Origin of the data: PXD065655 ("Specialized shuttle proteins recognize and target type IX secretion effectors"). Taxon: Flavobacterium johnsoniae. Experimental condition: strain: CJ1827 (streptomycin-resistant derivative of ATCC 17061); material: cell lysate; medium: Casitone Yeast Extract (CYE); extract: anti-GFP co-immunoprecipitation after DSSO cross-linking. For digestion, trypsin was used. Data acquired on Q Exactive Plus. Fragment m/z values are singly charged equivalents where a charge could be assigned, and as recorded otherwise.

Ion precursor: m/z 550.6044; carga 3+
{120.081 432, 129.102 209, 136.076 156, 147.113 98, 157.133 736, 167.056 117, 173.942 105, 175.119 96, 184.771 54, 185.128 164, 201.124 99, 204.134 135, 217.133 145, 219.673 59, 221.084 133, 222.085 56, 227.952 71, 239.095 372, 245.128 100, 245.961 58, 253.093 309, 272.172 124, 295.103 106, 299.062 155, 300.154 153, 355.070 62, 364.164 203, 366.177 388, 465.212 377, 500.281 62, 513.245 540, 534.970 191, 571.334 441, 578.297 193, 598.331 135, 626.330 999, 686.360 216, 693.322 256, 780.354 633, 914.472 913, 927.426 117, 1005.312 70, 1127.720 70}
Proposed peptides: {"DHLFLPFSDLTC[Carbamidomethyl]GK": 0.99}
Elemental formula: C75H112N18O22S; Theoretical neutral mass: 1648.7919 Da; Mass error: -0.3 ppm; Matched intensity: 52%; Measured neutral mass: 1648.791 Da
Fragment annotation: 147.113 [y1 +K], 204.134 [y2 +G], 364.164 [y3 +C[Carbamidomethyl]], 465.212 [y4 +T], 578.297 [y5 +L], 693.322 [y6 +D], 780.354 [y7 +S], 927.426 [y8 +F], 253.093 [b2 +DH], 366.177 [b3 +L], 513.245 [b4 +F], 626.330 [b5 +L], 129.102 [y1-18], 598.331 [a5], 217.133 [int PF-28], 245.128 [int PF], 120.081 [immonium F]